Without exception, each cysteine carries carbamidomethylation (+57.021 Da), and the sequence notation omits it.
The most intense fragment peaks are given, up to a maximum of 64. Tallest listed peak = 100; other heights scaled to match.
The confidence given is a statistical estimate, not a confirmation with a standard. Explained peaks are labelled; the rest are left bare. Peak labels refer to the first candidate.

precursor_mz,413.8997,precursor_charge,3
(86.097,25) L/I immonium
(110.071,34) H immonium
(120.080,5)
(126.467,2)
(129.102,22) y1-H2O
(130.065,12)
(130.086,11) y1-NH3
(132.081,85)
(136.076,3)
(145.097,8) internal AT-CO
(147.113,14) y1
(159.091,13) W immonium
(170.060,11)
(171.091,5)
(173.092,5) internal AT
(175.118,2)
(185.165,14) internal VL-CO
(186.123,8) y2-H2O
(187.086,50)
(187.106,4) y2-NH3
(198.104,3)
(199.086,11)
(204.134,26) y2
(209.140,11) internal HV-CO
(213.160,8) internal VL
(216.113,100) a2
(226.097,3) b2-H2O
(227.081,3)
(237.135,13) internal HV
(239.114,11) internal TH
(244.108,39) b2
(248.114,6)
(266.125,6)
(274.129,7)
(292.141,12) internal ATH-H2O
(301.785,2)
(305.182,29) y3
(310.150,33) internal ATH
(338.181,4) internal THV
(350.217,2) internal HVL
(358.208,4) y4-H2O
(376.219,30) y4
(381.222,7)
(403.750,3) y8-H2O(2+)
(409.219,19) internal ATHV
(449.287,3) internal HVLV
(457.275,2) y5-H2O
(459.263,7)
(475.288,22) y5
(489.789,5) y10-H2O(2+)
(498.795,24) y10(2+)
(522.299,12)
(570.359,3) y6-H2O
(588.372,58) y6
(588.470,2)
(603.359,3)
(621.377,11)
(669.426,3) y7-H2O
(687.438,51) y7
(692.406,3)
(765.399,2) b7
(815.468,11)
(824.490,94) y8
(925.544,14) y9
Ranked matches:
1. GWATHVLVATGK [99%]
PTMs: none
Chemical formula: C57H90N16O15
Calculated monoisotopic mass: 1238.6772 Da
Precursor error: +0.1 ppm
Explained intensity: 75%
Backbone bonds with an ion: 10 of 11
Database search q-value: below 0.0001
Organism: Sordaria macrospora
Neutral mass: 1238.677 Da
Residues the ladder does not order: G1-W2

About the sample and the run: The sample analysed here came from Sordaria macrospora. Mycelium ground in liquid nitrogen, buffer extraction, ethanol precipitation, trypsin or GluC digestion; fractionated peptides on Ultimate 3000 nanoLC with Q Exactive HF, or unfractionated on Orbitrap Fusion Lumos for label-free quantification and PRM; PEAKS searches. Sample details: strain: R19027 (wild type); genotype: wild type; genome: PRJNA391581; material: mycelium; time: 7 days; medium: BMM liquid medium; method: trypsin digestion, pH 8. Digest: trypsin.